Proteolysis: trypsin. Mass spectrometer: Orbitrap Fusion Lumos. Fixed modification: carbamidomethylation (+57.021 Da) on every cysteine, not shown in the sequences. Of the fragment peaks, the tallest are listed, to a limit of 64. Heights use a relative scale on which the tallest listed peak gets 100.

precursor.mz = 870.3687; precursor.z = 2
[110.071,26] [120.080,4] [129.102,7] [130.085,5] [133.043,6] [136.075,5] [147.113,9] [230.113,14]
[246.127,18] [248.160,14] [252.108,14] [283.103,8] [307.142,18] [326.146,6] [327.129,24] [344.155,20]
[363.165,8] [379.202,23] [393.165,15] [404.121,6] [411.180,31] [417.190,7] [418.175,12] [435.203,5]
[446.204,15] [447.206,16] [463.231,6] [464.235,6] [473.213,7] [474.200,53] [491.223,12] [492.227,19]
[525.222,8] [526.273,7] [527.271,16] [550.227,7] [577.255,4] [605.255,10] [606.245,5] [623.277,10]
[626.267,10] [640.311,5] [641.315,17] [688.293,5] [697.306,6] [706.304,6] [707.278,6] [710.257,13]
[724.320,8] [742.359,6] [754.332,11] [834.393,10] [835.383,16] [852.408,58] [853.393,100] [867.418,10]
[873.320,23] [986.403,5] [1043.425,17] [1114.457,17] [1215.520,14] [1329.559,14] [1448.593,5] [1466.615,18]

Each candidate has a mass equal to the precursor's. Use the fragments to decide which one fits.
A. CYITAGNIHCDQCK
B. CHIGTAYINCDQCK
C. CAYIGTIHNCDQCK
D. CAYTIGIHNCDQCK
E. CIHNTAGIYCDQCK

E: CIHNTAGIYCDQCK. b and y ions matched in the spectrum: 5 for A, 7 for B, 5 for C, 5 for D and 18 for E.

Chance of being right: 0.99
Ions assigned: y1 147.113, y2 307.142, y3 435.203, y4 550.227, y5 710.257, y6 873.320, y7 986.403, y8 1043.425, y9 1114.457, y10 1215.520, y11 1329.559, y12 1466.615, b3 411.180, b4 525.222, b5 626.267, b6 697.306, b7 754.332, b8 867.418, y1-H2O 129.102, y1-NH3 130.085, y3-H2O 417.190, y3-NH3 418.175, y12-H2O 1448.593, b3-H2O 393.165, a1 133.043, a2 246.127, int. TAG 230.113, int. NTAG 344.155, int. CDQ 404.121, H immonium 110.071, Y immonium 136.075